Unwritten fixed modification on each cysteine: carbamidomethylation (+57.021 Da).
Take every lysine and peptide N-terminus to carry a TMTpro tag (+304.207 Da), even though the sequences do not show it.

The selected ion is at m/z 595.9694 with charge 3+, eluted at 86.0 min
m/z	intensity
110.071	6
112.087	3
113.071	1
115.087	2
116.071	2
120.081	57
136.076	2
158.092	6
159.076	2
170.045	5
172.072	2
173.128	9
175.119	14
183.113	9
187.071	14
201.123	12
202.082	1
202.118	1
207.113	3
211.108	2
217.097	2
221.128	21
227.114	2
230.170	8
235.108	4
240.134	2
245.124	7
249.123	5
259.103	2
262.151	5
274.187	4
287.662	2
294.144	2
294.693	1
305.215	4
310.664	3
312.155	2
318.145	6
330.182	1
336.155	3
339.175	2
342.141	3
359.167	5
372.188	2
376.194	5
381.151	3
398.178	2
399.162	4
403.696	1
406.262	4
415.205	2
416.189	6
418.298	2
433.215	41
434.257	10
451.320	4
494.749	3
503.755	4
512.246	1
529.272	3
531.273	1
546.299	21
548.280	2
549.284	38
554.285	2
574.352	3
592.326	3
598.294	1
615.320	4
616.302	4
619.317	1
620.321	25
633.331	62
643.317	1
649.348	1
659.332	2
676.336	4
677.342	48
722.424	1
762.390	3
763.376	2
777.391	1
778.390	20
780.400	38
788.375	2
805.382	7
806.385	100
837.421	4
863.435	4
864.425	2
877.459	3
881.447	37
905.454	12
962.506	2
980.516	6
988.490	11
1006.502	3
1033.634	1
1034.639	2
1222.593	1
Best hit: EDAGEVTFSLGNSR
Match probability: 99%
Modified residues: only the fixed ones | Monoisotopic mass: 1784.8865 Da | Matched intensity: 87% | Backbone bonds with an ion: 13 of 13 | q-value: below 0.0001 | Organism: Homo sapiens
Ion assignments: 806.385: b5, 633.331: y6, 120.081: imm. F, 677.342: b4, 433.215: y4, 549.284: b2, 780.400: y7, 881.447: y8, 620.321: b3, 221.128: internal TF-CO, 546.299: y5, 778.390: a5, 187.071: internal DA, 175.119: y1, 905.454: b6, 201.123: internal VT, 988.490: b7-H2O, 434.257: b1, 183.113: internal VT-H2O, 173.128: internal VT-CO, 245.124: y2-NH3, 318.145: internal TFS-H2O, 980.516: y9, 416.189: y4-NH3, 158.092: y1-NH3, 376.194: y3, 249.123: internal TF, 359.167: y3-NH3, 262.151: y2, 863.435: y8-H2O, 616.302: y6-NH3, 235.108: internal FS, 406.262: a1, 305.215: cleaved tag, 615.320: y6-H2O, 112.087: imm. R-NH3, 336.155: internal TFS, 207.113: internal FS-CO, 762.390: y7-H2O, 592.326: a3, 529.272: y5-NH3, 877.459: a6, 1006.502: b7, 159.076: internal DA-CO, 172.072: internal GN, 217.097: internal FS-H2O, 659.332: b4-H2O, 259.103: internal GNS, 372.188: internal SLGN, 962.506: y9-H2O, 763.376: y7-NH3, 864.425: y8-NH3, 415.205: y4-H2O, 788.375: b5-H2O, 619.317: y12^2, 1222.593: b9-H2O, 649.348: a4, 531.273: b2-H2O, 202.082: internal NS

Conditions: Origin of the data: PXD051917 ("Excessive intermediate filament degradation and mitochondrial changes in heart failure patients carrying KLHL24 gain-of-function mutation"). organism=Homo sapiens. Protease: trypsin. Peptides were fragmented with HCD and the spectra were recorded on Orbitrap Exploris 480.